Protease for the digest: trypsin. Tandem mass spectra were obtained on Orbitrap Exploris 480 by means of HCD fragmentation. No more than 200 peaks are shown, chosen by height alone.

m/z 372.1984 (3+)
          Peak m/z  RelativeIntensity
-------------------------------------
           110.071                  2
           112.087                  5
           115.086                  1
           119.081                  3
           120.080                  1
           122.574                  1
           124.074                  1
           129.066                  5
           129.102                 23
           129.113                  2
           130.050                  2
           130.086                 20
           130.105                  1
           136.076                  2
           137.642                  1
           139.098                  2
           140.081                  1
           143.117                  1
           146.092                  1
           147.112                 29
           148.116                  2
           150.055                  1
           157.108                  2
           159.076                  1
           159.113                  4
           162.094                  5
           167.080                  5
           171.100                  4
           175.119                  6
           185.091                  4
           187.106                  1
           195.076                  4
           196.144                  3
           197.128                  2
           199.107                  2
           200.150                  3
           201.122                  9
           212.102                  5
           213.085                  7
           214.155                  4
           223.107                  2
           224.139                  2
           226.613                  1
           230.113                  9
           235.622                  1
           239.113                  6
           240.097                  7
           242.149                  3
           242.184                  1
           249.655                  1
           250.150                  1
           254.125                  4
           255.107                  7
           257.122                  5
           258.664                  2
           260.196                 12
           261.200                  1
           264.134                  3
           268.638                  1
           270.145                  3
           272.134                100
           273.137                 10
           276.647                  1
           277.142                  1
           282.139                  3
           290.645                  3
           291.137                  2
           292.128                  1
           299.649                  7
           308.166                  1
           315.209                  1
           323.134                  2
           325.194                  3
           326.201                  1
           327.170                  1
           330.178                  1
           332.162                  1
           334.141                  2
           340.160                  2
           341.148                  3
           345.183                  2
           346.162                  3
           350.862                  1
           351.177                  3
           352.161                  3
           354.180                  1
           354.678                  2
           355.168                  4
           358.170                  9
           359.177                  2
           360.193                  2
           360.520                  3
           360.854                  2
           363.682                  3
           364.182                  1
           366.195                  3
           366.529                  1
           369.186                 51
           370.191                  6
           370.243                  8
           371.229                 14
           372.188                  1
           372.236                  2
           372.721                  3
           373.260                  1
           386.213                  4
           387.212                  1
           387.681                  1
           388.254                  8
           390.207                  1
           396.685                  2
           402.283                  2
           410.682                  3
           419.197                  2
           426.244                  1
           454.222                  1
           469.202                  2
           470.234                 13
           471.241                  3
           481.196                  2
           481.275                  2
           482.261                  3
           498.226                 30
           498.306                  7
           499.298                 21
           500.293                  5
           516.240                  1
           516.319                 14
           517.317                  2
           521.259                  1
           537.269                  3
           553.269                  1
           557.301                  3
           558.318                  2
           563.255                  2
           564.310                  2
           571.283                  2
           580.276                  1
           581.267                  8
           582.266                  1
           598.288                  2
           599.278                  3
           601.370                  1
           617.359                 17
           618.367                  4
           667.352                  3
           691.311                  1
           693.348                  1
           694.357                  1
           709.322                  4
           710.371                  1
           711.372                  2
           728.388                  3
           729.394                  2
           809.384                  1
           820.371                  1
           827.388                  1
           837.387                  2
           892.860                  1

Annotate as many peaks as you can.
147.112  y1
260.196  y2
388.254  y3
617.359  y5
272.134  b2
369.186  b3
498.226  b4
599.278  b5
129.102  y1-H2O
130.086  y1-NH3
242.184  y2-H2O
370.243  y3-H2O
250.150  y4-NH3^2+
728.388  y6-H2O
254.125  b2-H2O
255.107  b2-NH3
351.177  b3-H2O
352.161  b3-NH3
581.267  b5-H2O
291.137  b5-H2O^2+
709.322  b6-H2O
355.168  b6-H2O^2+
837.387  b7-H2O
419.197  b7-H2O^2+
129.113  a1
470.234  a4
571.283  a5
366.195  p-H2O^3+
185.091  int(DP-CO)
212.102  int(TQ-H2O)
213.085  int(DP)
214.155  int(QI-CO)
230.113  int(TQ)
242.149  int(QI)
257.122  int(QQ)
340.160  int(TQQ-H2O)
358.170  int(TQQ)
112.087  Imm-R-NH3
148.116  y1 isotope
261.200  y2 isotope
273.137  b2 isotope
359.177  int(TQQ) isotope
366.529  p-H2O^3+ isotope
370.191  b3 isotope
471.241  a4 isotope
582.266  b5-H2O isotope
618.367  y5 isotope
729.394  y6-H2O isotope

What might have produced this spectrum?
RDPETQQIK
Confidence: 99%

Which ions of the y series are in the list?
y1, y2, y3 and y5.